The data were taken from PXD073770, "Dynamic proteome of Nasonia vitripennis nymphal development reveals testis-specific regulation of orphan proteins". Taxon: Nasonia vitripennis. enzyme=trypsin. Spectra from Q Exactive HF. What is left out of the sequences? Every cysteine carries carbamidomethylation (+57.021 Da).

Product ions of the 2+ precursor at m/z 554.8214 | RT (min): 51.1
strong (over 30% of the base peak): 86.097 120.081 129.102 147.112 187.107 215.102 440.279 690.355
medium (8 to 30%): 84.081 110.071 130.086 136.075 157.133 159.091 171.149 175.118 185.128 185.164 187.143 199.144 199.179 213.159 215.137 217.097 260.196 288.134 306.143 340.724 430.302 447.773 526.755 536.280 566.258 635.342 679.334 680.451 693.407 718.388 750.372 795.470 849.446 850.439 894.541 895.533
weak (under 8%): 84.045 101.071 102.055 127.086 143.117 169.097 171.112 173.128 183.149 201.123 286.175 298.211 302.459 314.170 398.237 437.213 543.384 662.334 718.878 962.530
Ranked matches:
* DVVDHIAVLK | 0.99
Molecular formula: C50H85N13O15; Calculated mass: 1107.6288 Da; Mass error: -0.5 ppm; Share of listed intensity explained: 65%; Bonds covered: 8 of 9; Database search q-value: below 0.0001; Measured neutral mass: 1107.628 Da; Order taken from the database: D1-V2
Peak assignments: 86.097 [immonium L/I], 187.107 [a2], 129.102 [y1-H2O], 147.112 [y1], 215.102 [b2], 84.081 [immonium K-NH3], 185.164 [int(VL-CO)], 795.470 [y7], 130.086 [y1-NH3], 447.773 [y8 2+], 750.372 [b7], 157.133 [int(IA-CO)], 894.541 [y8], 213.159 [int(VL)], 110.071 [immonium H], 260.196 [y2], 849.446 [b8], 430.302 [y4], 185.128 [int(IA)], 679.334 [b6], 680.451 [y6], 199.144 [int(VV)], 566.258 [b5], 171.149 [int(VV-CO)], 340.724 [y6 2+], 171.112 [int(AV)], 398.237 [y7 2+], 543.384 [y5], 143.117 [int(AV-CO)], 286.175 [a3], 437.213 [int(DHIA)], 314.170 [b3], 962.530 [b9]